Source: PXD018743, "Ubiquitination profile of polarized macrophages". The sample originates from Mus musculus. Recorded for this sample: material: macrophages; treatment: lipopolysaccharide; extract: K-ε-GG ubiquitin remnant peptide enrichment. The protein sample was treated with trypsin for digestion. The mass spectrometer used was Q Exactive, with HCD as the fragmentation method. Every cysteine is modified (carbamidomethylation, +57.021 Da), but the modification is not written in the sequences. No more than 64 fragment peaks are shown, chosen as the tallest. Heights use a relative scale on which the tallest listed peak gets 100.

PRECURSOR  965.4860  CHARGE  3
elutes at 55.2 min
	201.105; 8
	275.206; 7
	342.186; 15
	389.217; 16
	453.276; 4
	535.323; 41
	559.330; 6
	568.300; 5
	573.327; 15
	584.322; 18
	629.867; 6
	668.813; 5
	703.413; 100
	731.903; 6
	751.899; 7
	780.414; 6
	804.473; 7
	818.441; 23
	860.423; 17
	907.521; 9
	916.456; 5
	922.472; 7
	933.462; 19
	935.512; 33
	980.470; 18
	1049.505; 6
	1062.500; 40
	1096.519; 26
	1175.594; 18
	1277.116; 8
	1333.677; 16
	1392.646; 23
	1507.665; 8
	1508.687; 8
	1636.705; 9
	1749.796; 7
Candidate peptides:
1. MPLK[GG]TLHPLLEDGCIEDDPAPYKK - secure, 98%
Chemical formula: C128H204N32O40S2
Bonds covered: 16 of 23
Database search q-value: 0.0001
Neutral mass: 2893.436 Da
Residues the ladder does not order: M1-P2, T5-H7, P8-L9, P19-A20, P21-Y22
Annotation: [(201.11, "a2"), (275.21, "y2"), (342.19, "b3"), (389.22, "internal-PYK"), (535.32, "y4"), (568.30, "internal-PLLED"), (573.33, "b9^2"), (584.32, "b4"), (629.87, "b10^2"), (703.41, "y6"), (751.90, "b12^2"), (780.41, "b13^2"), (804.47, "internal-PLK[GG]TLH"), (818.44, "y7"), (860.42, "b14^2"), (907.52, "a7"), (933.46, "y8"), (935.51, "b7"), (980.47, "y17^2"), (1062.50, "y9"), (1096.52, "b18^2"), (1175.59, "y10"), (1277.12, "y21^2"), (1333.68, "y22^2"), (1392.65, "y12"), (1507.67, "y13"), (1636.71, "y14"), (1749.80, "y15")]